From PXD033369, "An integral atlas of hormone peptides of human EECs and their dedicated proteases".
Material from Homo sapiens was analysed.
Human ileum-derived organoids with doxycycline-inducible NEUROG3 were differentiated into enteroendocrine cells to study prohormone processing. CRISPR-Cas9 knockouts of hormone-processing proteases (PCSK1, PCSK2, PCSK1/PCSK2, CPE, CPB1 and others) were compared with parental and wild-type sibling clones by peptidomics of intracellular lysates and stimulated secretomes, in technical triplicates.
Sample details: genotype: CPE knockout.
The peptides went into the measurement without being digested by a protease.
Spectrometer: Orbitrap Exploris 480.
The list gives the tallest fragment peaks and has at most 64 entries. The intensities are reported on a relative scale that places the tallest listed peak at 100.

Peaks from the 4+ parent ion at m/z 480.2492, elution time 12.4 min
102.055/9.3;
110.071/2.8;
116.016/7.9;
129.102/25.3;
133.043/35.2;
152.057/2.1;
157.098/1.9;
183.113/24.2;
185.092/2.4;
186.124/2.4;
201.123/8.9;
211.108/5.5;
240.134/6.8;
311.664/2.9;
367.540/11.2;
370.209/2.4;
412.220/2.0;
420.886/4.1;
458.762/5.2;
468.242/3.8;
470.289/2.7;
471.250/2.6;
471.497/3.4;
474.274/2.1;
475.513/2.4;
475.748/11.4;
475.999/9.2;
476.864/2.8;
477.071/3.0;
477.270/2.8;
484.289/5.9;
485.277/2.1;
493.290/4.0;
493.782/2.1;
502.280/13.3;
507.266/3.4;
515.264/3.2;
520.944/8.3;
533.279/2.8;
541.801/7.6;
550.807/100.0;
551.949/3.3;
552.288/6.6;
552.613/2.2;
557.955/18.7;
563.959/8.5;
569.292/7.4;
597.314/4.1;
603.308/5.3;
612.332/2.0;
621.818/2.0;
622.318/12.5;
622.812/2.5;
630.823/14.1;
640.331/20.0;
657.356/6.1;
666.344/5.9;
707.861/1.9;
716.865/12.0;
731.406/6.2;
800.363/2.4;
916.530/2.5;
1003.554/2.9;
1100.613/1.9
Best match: EVEKTAC(+57.02)PSGKKAREID
How sure: 99%
Molecular formula: C79H136N24O29S
Bonds covered: 11 of 16
Source protein: Mesothelin (MSLN, Q13421)
Protein's organism: Homo sapiens
Observed mass: 1916.968 Da
Order not shown by the fragments: E1-V2, G10-K11, A13-E15, I16-D17
Fragment ions: {"a1": 102.055, "Imm-C(cam)": 133.043, "int(PS-CO)": 157.098, "int(PS)": 185.092, "int(GK)": 186.124, "a2": 201.123, "b2-H2O": 211.108, "y10^3": 367.540, "int(PSGK)": 370.209, "y11^3": 420.886, "y8^2": 458.762, "b4-H2O": 468.242, "parent-H2O^4": 475.748, "parent-H2O^4+i": 475.999, "y9^2": 502.280, "y14^3": 520.944, "y10-H2O^2": 541.801, "y10^2": 550.807, "b15^3": 557.955, "y15^3": 563.959, "b5-H2O": 569.292, "y5": 603.308, "y11-H2O^2": 621.818, "y11^2": 630.823, "b6-H2O": 640.331, "y12^2": 666.344, "y13-H2O^2": 707.861, "y13^2": 716.865, "y6": 731.406, "b7-H2O": 800.363, "y8": 916.530, "y9": 1003.554, "y10": 1100.613}